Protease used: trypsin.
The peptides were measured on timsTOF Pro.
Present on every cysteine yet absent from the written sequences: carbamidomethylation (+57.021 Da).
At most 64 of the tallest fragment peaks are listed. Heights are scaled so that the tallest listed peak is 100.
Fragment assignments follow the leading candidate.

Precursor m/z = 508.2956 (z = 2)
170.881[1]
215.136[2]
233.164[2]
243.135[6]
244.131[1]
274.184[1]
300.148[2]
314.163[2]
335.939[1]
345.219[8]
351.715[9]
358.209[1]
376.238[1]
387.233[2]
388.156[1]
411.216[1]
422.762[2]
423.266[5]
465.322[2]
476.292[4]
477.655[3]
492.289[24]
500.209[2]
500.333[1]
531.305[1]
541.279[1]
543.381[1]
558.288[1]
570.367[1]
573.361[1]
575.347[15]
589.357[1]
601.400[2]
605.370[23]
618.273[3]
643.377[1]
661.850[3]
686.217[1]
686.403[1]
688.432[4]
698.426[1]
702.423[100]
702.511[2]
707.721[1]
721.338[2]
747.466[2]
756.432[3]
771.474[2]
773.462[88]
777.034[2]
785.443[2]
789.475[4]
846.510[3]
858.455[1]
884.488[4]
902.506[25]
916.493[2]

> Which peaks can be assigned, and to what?
y6 702.423, y7 773.462, y8 902.506, y4 492.289, y5 605.370, y6++ 351.715, y3 345.219, b2 243.135, y8-H2O 884.488, y7-NH3 756.432, y7++ 387.233, b3 314.163, a2 215.136, y2 274.184, b4 411.216, internal PLF 358.209

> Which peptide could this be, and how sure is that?
LEAPLFAVR
Conf.: secure
Also possible: nothing close

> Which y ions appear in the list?
y2, y3, y4, y5, y6, y7 and y8.

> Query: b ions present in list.
b2, b3 and b4.

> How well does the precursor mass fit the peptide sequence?
Calc. m/z 508.3004, error -9.4 ppm.

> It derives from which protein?
Importin N-terminal domain-containing protein (PDIGIT_LOCUS10303, A0A9W4UK76), residues 453 to 461.